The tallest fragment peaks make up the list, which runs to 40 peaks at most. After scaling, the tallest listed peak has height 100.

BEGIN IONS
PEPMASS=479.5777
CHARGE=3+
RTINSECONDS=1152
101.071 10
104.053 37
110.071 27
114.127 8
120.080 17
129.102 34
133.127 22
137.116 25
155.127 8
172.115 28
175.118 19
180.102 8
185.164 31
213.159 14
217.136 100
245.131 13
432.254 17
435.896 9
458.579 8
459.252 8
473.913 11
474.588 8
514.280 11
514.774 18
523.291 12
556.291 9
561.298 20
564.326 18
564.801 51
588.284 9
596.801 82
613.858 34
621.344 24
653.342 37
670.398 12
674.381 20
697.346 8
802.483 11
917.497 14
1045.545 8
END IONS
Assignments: 175.118 y1 +R, 432.254 y3 +KE, 561.298 y4 +E, 674.381 y5 +L, 802.483 y6 +K, 917.497 y7 +D, 459.252 y7^2+, 1045.545 y8 +Q, 523.291 y8^2+, 596.801 y9^2+ +M(ox), 653.342 y10^2+ +I, 435.896 y10^3+, 245.131 b2 +MI, 514.280 y8-H2O^2+, 514.774 y8-NH3^2+, 564.801 y9-CH4SO^2+, 588.284 y9-NH3^2+, 621.344 y10-CH4SO^2+, 217.136 a2, 101.071 imm(Q), 104.053 imm(M)
Interpretation: MIM(ox)QDKLEKER
Estimated confidence: 99%
Runners-up: nothing close
Chemical formula: C59H105N17O20S2
Theoretical neutral mass: 1435.7163 Da
Bond coverage: 9 of 10
Precursor neutral mass: 1435.711 Da
Stretches of unproven order: K9-E10

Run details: The sample derives from Homo sapiens. Sample conditions: extract: whole proteome; method: triplex SILAC (light/medium/heavy), basic reversed-phase fractionation, Q Exactive; silac mix: light lenalidomide 1 uM, medium lenalidomide 10 uM, heavy DMSO; fraction: 20. Digested with trypsin. Which fragmentation method? HCD.